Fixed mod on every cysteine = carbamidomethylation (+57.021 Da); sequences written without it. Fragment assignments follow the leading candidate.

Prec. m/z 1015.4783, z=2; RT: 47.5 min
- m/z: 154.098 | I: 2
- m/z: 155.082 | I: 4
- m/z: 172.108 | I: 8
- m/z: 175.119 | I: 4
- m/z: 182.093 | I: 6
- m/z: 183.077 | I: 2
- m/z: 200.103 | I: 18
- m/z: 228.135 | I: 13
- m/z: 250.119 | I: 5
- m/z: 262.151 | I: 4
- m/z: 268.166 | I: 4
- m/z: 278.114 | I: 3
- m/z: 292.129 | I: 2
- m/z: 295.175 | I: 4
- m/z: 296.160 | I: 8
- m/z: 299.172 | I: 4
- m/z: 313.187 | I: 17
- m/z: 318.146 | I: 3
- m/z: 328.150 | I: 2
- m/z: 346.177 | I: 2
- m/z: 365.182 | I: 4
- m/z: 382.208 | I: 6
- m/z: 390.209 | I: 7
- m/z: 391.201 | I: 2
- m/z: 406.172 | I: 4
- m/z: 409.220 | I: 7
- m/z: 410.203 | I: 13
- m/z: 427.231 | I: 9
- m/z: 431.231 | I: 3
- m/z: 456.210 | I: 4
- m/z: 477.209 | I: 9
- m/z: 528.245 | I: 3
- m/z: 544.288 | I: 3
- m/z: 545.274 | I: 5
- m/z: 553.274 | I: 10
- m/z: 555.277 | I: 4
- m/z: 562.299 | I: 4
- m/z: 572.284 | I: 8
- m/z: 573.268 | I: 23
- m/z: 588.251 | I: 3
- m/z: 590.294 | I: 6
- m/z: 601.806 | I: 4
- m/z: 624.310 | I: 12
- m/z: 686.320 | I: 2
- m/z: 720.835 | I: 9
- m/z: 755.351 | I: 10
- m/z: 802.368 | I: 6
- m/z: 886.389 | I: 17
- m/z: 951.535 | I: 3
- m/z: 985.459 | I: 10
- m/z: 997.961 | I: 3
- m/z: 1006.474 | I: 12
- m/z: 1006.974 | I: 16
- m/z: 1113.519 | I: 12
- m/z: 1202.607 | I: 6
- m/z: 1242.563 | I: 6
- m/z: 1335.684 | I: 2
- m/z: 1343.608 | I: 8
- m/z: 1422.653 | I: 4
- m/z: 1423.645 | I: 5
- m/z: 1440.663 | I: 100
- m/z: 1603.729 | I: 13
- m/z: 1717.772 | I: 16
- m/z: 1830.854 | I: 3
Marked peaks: y1+ +R at 175.12, y2+ +S at 262.15, y3+ +Q at 390.21, y4+ +Y at 553.27, y5+ +A at 624.31, y6+ +M at 755.35, y7+ +M at 886.39, y8+ +V at 985.46, y9+ +Q at 1113.52, y10+ +E at 1242.56, y11+ +T at 1343.61, y12+ +P at 1440.66, y12++ at 720.84, y13+ +Y at 1603.73, y13++ at 802.37, y14+ +N at 1717.77, y15+ +I at 1830.85, b2+ +QA at 200.10, b3+ +I at 313.19, b4+ +N at 427.23, b5+ +Y at 590.29, y12-H2O+ at 1422.65, y12-NH3+ at 1423.65, b2-H2O+ at 182.09, b2-NH3+ at 183.08, b3-H2O+ at 295.18, b3-NH3+ at 296.16, b4-H2O+ at 409.22, b4-NH3+ at 410.20, b5-H2O+ at 572.28, b5-NH3+ at 573.27, a2+ at 172.11, a5+ at 562.30, parent-H2O++ at 1006.47, parent-NH3++ at 1006.97, int IN at 228.14, int NY-CO at 250.12, int NY at 278.11, int YQ at 292.13, int AIN at 299.17, int PTE at 328.15, int INY at 391.20, int PTEQ at 456.21, int PTEQV at 555.28, int PTEQVM at 686.32
ID: QAINYPTEQVMMAYQSR [high, 99%]
Chemical formula: C87H136N24O28S2; Theoretical neutral mass: 2028.9397 Da; Mass error: +1.1 ppm; Backbone bonds with an ion: 15 of 16; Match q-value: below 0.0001; Protein: Ferrochelatase (hemH, Q7N0P6); Species: Photorhabdus laumondii; Order not shown by the fragments: Q1-A2

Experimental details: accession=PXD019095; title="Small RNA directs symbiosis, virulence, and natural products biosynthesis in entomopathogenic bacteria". The biological source of the sample is Photorhabdus laumondii. Proteolysis was carried out with trypsin. Spectrometer: Q Exactive.